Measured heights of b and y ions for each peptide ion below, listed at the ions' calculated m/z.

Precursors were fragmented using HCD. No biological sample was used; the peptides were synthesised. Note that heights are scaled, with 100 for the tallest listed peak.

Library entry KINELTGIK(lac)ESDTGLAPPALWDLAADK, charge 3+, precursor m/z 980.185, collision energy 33
mass = 147.113 | rel = 6 | assignment = y1
mass = 262.140 | rel = 7 | assignment = y2
mass = 333.177 | rel = 4 | assignment = y3
mass = 356.229 | rel = 1 | assignment = b3
mass = 404.214 | rel = 3 | assignment = y4
mass = 485.272 | rel = 2 | assignment = b4
mass = 517.298 | rel = 7 | assignment = y5
mass = 535.316 | rel = 3 | assignment = b9++
mass = 550.293 | rel = 11 | assignment = y10++
mass = 598.356 | rel = 6 | assignment = b5
mass = 598.819 | rel = 61 | assignment = y11++
mass = 632.325 | rel = 6 | assignment = y6
mass = 634.338 | rel = 3 | assignment = y12++
mass = 699.404 | rel = 7 | assignment = b6
mass = 751.391 | rel = 4 | assignment = b13++
mass = 756.425 | rel = 5 | assignment = b7
mass = 779.902 | rel = 3 | assignment = b14++
mass = 818.404 | rel = 10 | assignment = y7
mass = 869.509 | rel = 19 | assignment = b8
mass = 931.488 | rel = 10 | assignment = y8
mass = 1002.525 | rel = 7 | assignment = y9
mass = 1069.625 | rel = 7 | assignment = b9
mass = 1099.578 | rel = 25 | assignment = y10
mass = 1196.631 | rel = 100 | assignment = y11
mass = 1198.668 | rel = 15 | assignment = b10
mass = 1267.668 | rel = 18 | assignment = y12
mass = 1400.727 | rel = 4 | assignment = b12
mass = 1437.774 | rel = 4 | assignment = y14
mass = 1501.774 | rel = 2 | assignment = b13
mass = 1558.796 | rel = 8 | assignment = b14
mass = 1671.880 | rel = 3 | assignment = b15
mass = 1742.917 | rel = 6 | assignment = b16

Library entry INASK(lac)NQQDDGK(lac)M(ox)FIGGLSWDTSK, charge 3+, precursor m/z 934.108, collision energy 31
mass = 147.113 | rel = 28 | assignment = y1
mass = 228.134 | rel = 14 | assignment = b2
mass = 234.145 | rel = 6 | assignment = y2
mass = 299.171 | rel = 12 | assignment = b3
mass = 335.193 | rel = 10 | assignment = y3
mass = 386.203 | rel = 8 | assignment = b4
mass = 447.222 | rel = 1 | assignment = y8++
mass = 450.219 | rel = 13 | assignment = y4
mass = 532.275 | rel = 9 | assignment = y10++
mass = 586.320 | rel = 11 | assignment = b5
mass = 622.281 | rel = 1 | assignment = b11++
mass = 636.299 | rel = 9 | assignment = y5
mass = 700.362 | rel = 8 | assignment = b6
mass = 722.339 | rel = 5 | assignment = b12++
mass = 723.331 | rel = 22 | assignment = y6
mass = 828.421 | rel = 14 | assignment = b7
mass = 836.415 | rel = 10 | assignment = y7
mass = 893.436 | rel = 18 | assignment = y8
mass = 950.458 | rel = 100 | assignment = y9
mass = 954.444 | rel = 4 | assignment = b16++
mass = 956.480 | rel = 1 | assignment = b8
mass = 1063.542 | rel = 25 | assignment = y10
mass = 1176.052 | rel = 1 | assignment = b20++
mass = 1186.533 | rel = 6 | assignment = b10
mass = 1210.610 | rel = 18 | assignment = y11
mass = 1243.555 | rel = 9 | assignment = b11
mass = 1251.576 | rel = 2 | assignment = y21++
mass = 1357.646 | rel = 3 | assignment = y12
mass = 1443.671 | rel = 2 | assignment = b12
mass = 1557.762 | rel = 1 | assignment = y13

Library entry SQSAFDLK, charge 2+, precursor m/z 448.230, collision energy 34
mass = 147.113 | rel = 48 | assignment = y1
mass = 216.098 | rel = 49 | assignment = b2
mass = 260.197 | rel = 100 | assignment = y2
mass = 303.130 | rel = 7 | assignment = b3
mass = 375.224 | rel = 28 | assignment = y3
mass = 522.292 | rel = 31 | assignment = y4
mass = 593.329 | rel = 19 | assignment = y5
mass = 680.361 | rel = 87 | assignment = y6

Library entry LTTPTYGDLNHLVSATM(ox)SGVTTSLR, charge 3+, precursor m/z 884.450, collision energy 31
mass = 175.119 | rel = 100 | assignment = y1
mass = 215.139 | rel = 45 | assignment = b2
mass = 288.203 | rel = 23 | assignment = y2
mass = 316.187 | rel = 2 | assignment = b3
mass = 413.239 | rel = 9 | assignment = b4
mass = 476.283 | rel = 4 | assignment = y4
mass = 534.771 | rel = 3 | assignment = y10++
mass = 577.330 | rel = 8 | assignment = y5
mass = 607.296 | rel = 6 | assignment = b11++
mass = 613.806 | rel = 5 | assignment = y12++
mass = 677.350 | rel = 8 | assignment = b6
mass = 733.420 | rel = 12 | assignment = y7
mass = 734.372 | rel = 1 | assignment = b7
mass = 788.412 | rel = 10 | assignment = y15++
mass = 820.452 | rel = 15 | assignment = y8
mass = 901.975 | rel = 4 | assignment = y17++
mass = 962.483 | rel = 5 | assignment = b9
mass = 967.488 | rel = 7 | assignment = y9
mass = 1068.535 | rel = 6 | assignment = y10
mass = 1069.531 | rel = 7 | assignment = y20++
mass = 1088.533 | rel = 7 | assignment = b21++
mass = 1120.055 | rel = 13 | assignment = y21++
mass = 1168.581 | rel = 10 | assignment = y22++
mass = 1219.105 | rel = 7 | assignment = y23++
mass = 1226.604 | rel = 10 | assignment = y12
mass = 1269.629 | rel = 2 | assignment = y24++
mass = 1326.669 | rel = 8 | assignment = b12
mass = 1425.737 | rel = 1 | assignment = b13
mass = 1438.757 | rel = 1 | assignment = y14
mass = 1512.769 | rel = 1 | assignment = b14
mass = 1575.816 | rel = 1 | assignment = y15

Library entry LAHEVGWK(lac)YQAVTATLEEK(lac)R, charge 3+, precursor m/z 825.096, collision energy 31
mass = 175.119 | rel = 40 | assignment = y1
mass = 185.128 | rel = 2 | assignment = b2
mass = 226.119 | rel = 1 | assignment = b4++
mass = 304.164 | rel = 1 | assignment = b6++
mass = 317.164 | rel = 1 | assignment = y4++
mass = 322.187 | rel = 16 | assignment = b3
mass = 373.706 | rel = 3 | assignment = y5++
mass = 375.235 | rel = 26 | assignment = y2
mass = 424.230 | rel = 3 | assignment = y6++
mass = 451.230 | rel = 15 | assignment = b4
mass = 459.748 | rel = 1 | assignment = y7++
mass = 497.261 | rel = 33 | assignment = b8++
mass = 504.278 | rel = 28 | assignment = y3
mass = 510.272 | rel = 4 | assignment = y8++
mass = 550.298 | rel = 25 | assignment = b5
mass = 559.806 | rel = 1 | assignment = y9++
mass = 578.793 | rel = 11 | assignment = b9++
mass = 607.320 | rel = 17 | assignment = b6
mass = 633.320 | rel = 42 | assignment = y4
mass = 642.822 | rel = 21 | assignment = b10++
mass = 659.354 | rel = 1 | assignment = y11++
mass = 678.341 | rel = 36 | assignment = b11++
mass = 727.875 | rel = 2 | assignment = b12++
mass = 746.404 | rel = 35 | assignment = y5
mass = 778.399 | rel = 2 | assignment = b13++
mass = 793.399 | rel = 24 | assignment = b7
mass = 847.452 | rel = 67 | assignment = y6
mass = 864.441 | rel = 18 | assignment = b15++
mass = 918.489 | rel = 55 | assignment = y7
mass = 962.494 | rel = 2 | assignment = y15++
mass = 993.515 | rel = 43 | assignment = b8
mass = 1019.537 | rel = 100 | assignment = y8
mass = 1118.605 | rel = 32 | assignment = y9
mass = 1156.579 | rel = 19 | assignment = b9
mass = 1189.642 | rel = 29 | assignment = y10
mass = 1284.637 | rel = 8 | assignment = b10
mass = 1317.701 | rel = 11 | assignment = y11
mass = 1355.674 | rel = 11 | assignment = b11
mass = 1454.743 | rel = 7 | assignment = b12
mass = 1480.764 | rel = 3 | assignment = y12
mass = 1555.790 | rel = 1 | assignment = b13
mass = 1626.828 | rel = 1 | assignment = b14
mass = 1970.002 | rel = 1 | assignment = b17

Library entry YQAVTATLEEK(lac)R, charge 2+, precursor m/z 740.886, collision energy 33
mass = 175.119 | rel = 100 | assignment = y1
mass = 292.129 | rel = 24 | assignment = b2
mass = 363.166 | rel = 17 | assignment = b3
mass = 375.235 | rel = 15 | assignment = y2
mass = 746.404 | rel = 15 | assignment = y5
mass = 847.452 | rel = 10 | assignment = y6
mass = 1019.537 | rel = 31 | assignment = y8
mass = 1118.605 | rel = 11 | assignment = y9
mass = 1189.642 | rel = 29 | assignment = y10

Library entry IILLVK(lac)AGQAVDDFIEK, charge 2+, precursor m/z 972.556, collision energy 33
mass = 147.113 | rel = 9 | assignment = y1
mass = 227.175 | rel = 100 | assignment = b2
mass = 276.155 | rel = 11 | assignment = y2
mass = 340.259 | rel = 94 | assignment = b3
mass = 389.239 | rel = 12 | assignment = y3
mass = 453.344 | rel = 26 | assignment = b4
mass = 536.308 | rel = 23 | assignment = y4
mass = 552.412 | rel = 9 | assignment = b5
mass = 651.335 | rel = 28 | assignment = y5
mass = 696.854 | rel = 3 | assignment = y12++
mass = 752.528 | rel = 4 | assignment = b6
mass = 766.362 | rel = 27 | assignment = y6
mass = 865.430 | rel = 16 | assignment = y7
mass = 936.467 | rel = 24 | assignment = y8
mass = 1064.526 | rel = 7 | assignment = y9
mass = 1121.547 | rel = 73 | assignment = y10
mass = 1192.584 | rel = 65 | assignment = y11
mass = 1392.701 | rel = 55 | assignment = y12
mass = 1491.769 | rel = 28 | assignment = y13
mass = 1604.853 | rel = 11 | assignment = y14
mass = 1717.937 | rel = 4 | assignment = y15

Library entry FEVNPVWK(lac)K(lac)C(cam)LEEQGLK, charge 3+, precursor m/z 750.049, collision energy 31
mass = 147.113 | rel = 44 | assignment = y1
mass = 260.197 | rel = 6 | assignment = y2
mass = 277.118 | rel = 100 | assignment = b2
mass = 317.218 | rel = 18 | assignment = y3
mass = 376.187 | rel = 19 | assignment = b3
mass = 445.277 | rel = 20 | assignment = y4
mass = 490.230 | rel = 35 | assignment = b4
mass = 574.320 | rel = 27 | assignment = y5
mass = 587.282 | rel = 27 | assignment = b5
mass = 686.351 | rel = 20 | assignment = b6
mass = 703.362 | rel = 84 | assignment = y6
mass = 816.446 | rel = 45 | assignment = y7
mass = 872.430 | rel = 13 | assignment = b7
mass = 1072.546 | rel = 22 | assignment = b8

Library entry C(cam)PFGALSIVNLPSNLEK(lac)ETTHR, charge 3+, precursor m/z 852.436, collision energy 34
mass = 175.119 | rel = 16 | assignment = y1
mass = 312.178 | rel = 5 | assignment = y2
mass = 413.226 | rel = 5 | assignment = y3
mass = 422.220 | rel = 2 | assignment = y6++
mass = 462.181 | rel = 16 | assignment = b4
mass = 486.741 | rel = 1 | assignment = y7++
mass = 514.273 | rel = 10 | assignment = y4
mass = 543.283 | rel = 2 | assignment = y8++
mass = 600.304 | rel = 2 | assignment = y9++
mass = 643.316 | rel = 11 | assignment = y5
mass = 643.820 | rel = 2 | assignment = y10++
mass = 692.347 | rel = 26 | assignment = y11++
mass = 748.889 | rel = 5 | assignment = y12++
mass = 805.910 | rel = 1 | assignment = y13++
mass = 843.432 | rel = 22 | assignment = y6
mass = 855.444 | rel = 2 | assignment = y14++
mass = 956.995 | rel = 3 | assignment = b17++
mass = 972.474 | rel = 26 | assignment = y7
mass = 1047.563 | rel = 1 | assignment = y18++
mass = 1072.041 | rel = 1 | assignment = b19++
mass = 1085.559 | rel = 12 | assignment = y8
mass = 1199.601 | rel = 10 | assignment = y9
mass = 1286.634 | rel = 19 | assignment = y10
mass = 1383.686 | rel = 100 | assignment = y11
mass = 1496.770 | rel = 5 | assignment = y12
mass = 1610.813 | rel = 8 | assignment = y13
mass = 1709.882 | rel = 2 | assignment = y14

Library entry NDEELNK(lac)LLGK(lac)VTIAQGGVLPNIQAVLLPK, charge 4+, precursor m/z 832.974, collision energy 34
mass = 147.113 | rel = 10 | assignment = y1
mass = 230.077 | rel = 19 | assignment = b2
mass = 244.166 | rel = 69 | assignment = y2
mass = 357.250 | rel = 18 | assignment = y3
mass = 359.120 | rel = 16 | assignment = b3
mass = 384.753 | rel = 1 | assignment = y7++
mass = 458.206 | rel = 7 | assignment = b7++
mass = 470.334 | rel = 11 | assignment = y4
mass = 488.162 | rel = 21 | assignment = b4
mass = 514.748 | rel = 1 | assignment = b8++
mass = 546.842 | rel = 35 | assignment = y10++
mass = 569.402 | rel = 8 | assignment = y5
mass = 601.246 | rel = 13 | assignment = b5
mass = 603.384 | rel = 6 | assignment = y11++
mass = 640.439 | rel = 18 | assignment = y6
mass = 699.859 | rel = 3 | assignment = b11++
mass = 715.289 | rel = 10 | assignment = b6
mass = 768.498 | rel = 25 | assignment = y7
mass = 799.917 | rel = 2 | assignment = b13++
mass = 805.496 | rel = 1 | assignment = y23+++
mass = 881.582 | rel = 13 | assignment = y8
mass = 915.405 | rel = 39 | assignment = b7
mass = 995.625 | rel = 13 | assignment = y9
mass = 1028.490 | rel = 20 | assignment = b8
mass = 1092.678 | rel = 100 | assignment = y10
mass = 1094.657 | rel = 13 | assignment = y21++
mass = 1141.573 | rel = 16 | assignment = b9
mass = 1198.595 | rel = 8 | assignment = b10
mass = 1205.762 | rel = 18 | assignment = y11
mass = 1207.741 | rel = 4 | assignment = y23++
mass = 1304.830 | rel = 2 | assignment = y12
mass = 1361.851 | rel = 4 | assignment = y13
mass = 1398.711 | rel = 8 | assignment = b11
mass = 1418.873 | rel = 10 | assignment = y14
mass = 1497.780 | rel = 3 | assignment = b12
mass = 1617.969 | rel = 2 | assignment = y16

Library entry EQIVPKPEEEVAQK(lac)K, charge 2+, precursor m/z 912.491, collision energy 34
mass = 147.113 | rel = 14 | assignment = y1
mass = 258.108 | rel = 100 | assignment = b2
mass = 347.229 | rel = 29 | assignment = y2
mass = 371.193 | rel = 72 | assignment = b3
mass = 452.243 | rel = 5 | assignment = y7++
mass = 470.261 | rel = 9 | assignment = b4
mass = 475.287 | rel = 8 | assignment = y3
mass = 546.325 | rel = 14 | assignment = y4
mass = 629.338 | rel = 7 | assignment = y10++
mass = 645.393 | rel = 9 | assignment = y5
mass = 677.864 | rel = 13 | assignment = y11++
mass = 727.398 | rel = 6 | assignment = y12++
mass = 774.436 | rel = 5 | assignment = y6
mass = 903.478 | rel = 10 | assignment = y7
mass = 1032.521 | rel = 5 | assignment = y8
mass = 1129.573 | rel = 57 | assignment = y9
mass = 1257.668 | rel = 5 | assignment = y10
mass = 1354.721 | rel = 99 | assignment = y11
mass = 1453.790 | rel = 7 | assignment = y12
mass = 1477.753 | rel = 5 | assignment = b13
mass = 1566.874 | rel = 4 | assignment = y13

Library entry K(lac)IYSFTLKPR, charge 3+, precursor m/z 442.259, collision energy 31
mass = 136.589 | rel = 2 | assignment = y2++
mass = 175.119 | rel = 52 | assignment = y1
mass = 272.172 | rel = 55 | assignment = y2
mass = 307.703 | rel = 14 | assignment = y5++
mass = 314.207 | rel = 27 | assignment = b2
mass = 356.189 | rel = 1 | assignment = b5++
mass = 381.237 | rel = 25 | assignment = y6++
mass = 400.267 | rel = 41 | assignment = y3
mass = 424.753 | rel = 12 | assignment = y7++
mass = 506.285 | rel = 100 | assignment = y8++
mass = 513.351 | rel = 37 | assignment = y4
mass = 527.303 | rel = 2 | assignment = b8++
mass = 562.827 | rel = 5 | assignment = y9++
mass = 564.303 | rel = 8 | assignment = b4
mass = 614.398 | rel = 34 | assignment = y5
mass = 711.371 | rel = 2 | assignment = b5
mass = 761.467 | rel = 17 | assignment = y6
mass = 848.499 | rel = 45 | assignment = y7
mass = 1011.562 | rel = 1 | assignment = y8

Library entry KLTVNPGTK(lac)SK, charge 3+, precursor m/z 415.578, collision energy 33
mass = 147.113 | rel = 23 | assignment = y1
mass = 234.145 | rel = 42 | assignment = y2
mass = 242.186 | rel = 25 | assignment = b2
mass = 343.234 | rel = 49 | assignment = b3
mass = 345.195 | rel = 77 | assignment = y6++
mass = 402.217 | rel = 6 | assignment = y7++
mass = 434.261 | rel = 46 | assignment = y3
mass = 442.302 | rel = 52 | assignment = b4
mass = 535.309 | rel = 62 | assignment = y4
mass = 556.345 | rel = 25 | assignment = b5
mass = 592.330 | rel = 100 | assignment = y5
mass = 689.383 | rel = 64 | assignment = y6
mass = 710.420 | rel = 3 | assignment = b7
mass = 803.426 | rel = 4 | assignment = y7

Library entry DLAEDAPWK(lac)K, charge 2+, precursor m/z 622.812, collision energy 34
mass = 147.113 | rel = 21 | assignment = y1
mass = 229.118 | rel = 100 | assignment = b2
mass = 300.155 | rel = 26 | assignment = b3
mass = 347.229 | rel = 54 | assignment = y2
mass = 429.198 | rel = 3 | assignment = b4
mass = 533.308 | rel = 15 | assignment = y3
mass = 544.225 | rel = 2 | assignment = b5
mass = 630.361 | rel = 100 | assignment = y4
mass = 701.398 | rel = 46 | assignment = y5
mass = 816.425 | rel = 39 | assignment = y6
mass = 945.468 | rel = 33 | assignment = y7
mass = 1016.505 | rel = 48 | assignment = y8